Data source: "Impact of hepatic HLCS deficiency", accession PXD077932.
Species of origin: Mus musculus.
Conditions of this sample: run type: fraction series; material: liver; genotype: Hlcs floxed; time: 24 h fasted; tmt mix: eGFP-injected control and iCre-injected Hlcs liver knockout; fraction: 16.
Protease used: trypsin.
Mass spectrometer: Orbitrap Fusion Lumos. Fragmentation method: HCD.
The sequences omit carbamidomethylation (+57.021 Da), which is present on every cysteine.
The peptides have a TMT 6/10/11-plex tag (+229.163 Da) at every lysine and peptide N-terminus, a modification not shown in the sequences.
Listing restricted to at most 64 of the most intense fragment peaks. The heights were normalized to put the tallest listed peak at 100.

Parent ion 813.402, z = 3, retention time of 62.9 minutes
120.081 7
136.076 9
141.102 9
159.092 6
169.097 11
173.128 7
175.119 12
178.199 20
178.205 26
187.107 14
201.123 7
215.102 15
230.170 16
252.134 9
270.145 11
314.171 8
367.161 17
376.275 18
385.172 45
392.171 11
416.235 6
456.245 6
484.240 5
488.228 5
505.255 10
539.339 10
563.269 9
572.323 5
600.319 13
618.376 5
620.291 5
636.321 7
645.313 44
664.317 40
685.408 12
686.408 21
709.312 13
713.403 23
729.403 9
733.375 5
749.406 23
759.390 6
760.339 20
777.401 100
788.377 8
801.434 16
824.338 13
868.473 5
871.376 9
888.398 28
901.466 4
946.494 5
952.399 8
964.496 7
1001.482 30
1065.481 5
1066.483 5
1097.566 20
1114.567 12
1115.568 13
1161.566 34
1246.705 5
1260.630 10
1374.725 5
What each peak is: 175.12 [y1 +R] | 392.17 [y3 +GC] | 505.26 [y4 +L] | 709.31 [y6 +GM[Oxidation]] | 824.34 [y7 +D] | 952.40 [y8 +Q] | 1065.48 [y9 +L] | 416.24 [b2 +GE] | 563.27 [b3 +M[Oxidation]] | 664.32 [b4 +T] | 777.40 [b5 +L] | 1161.57 [b9] | 1260.63 [b10 +V] | 488.23 [y4-NH3] | 645.31 [y6-CH4SO] | 760.34 [y7-CH4SO] | 888.40 [y8-CH4SO] | 1001.48 [y9-CH4SO] | 1114.57 [y10-CH4SO] | 600.32 [b4-CH4SO] | 713.40 [b5-CH4SO] | 759.39 [b5-H2O] | 1097.57 [b9-CH4SO] | 636.32 [a4] | 749.41 [a5] | 252.13 [int. PAT-H2O] | 270.15 [int. PAT] | 385.17 [int. PATD] | 484.24 [int. PATDV] | 230.17 [intact tag] | 1066.48 [y9 isotope] | 1115.57 [y10-CH4SO isotope]
Assignment: GEM[Oxidation]TLPATDVLLQDGM[Oxidation]LGCR, 99%
Molecular formula: C98[13C]4H173N26[15N]O35S3
Monoisotopic mass: 2437.1854 Da
Explained intensity: 66%
Protein: 60 kDa lysophospholipase (Aspg, A0JNU3)
Protein's organism: Mus musculus
Observed mass: 2437.184 Da
Order taken from the database: G1-E2, P6-D9, G15-M16, G18-C19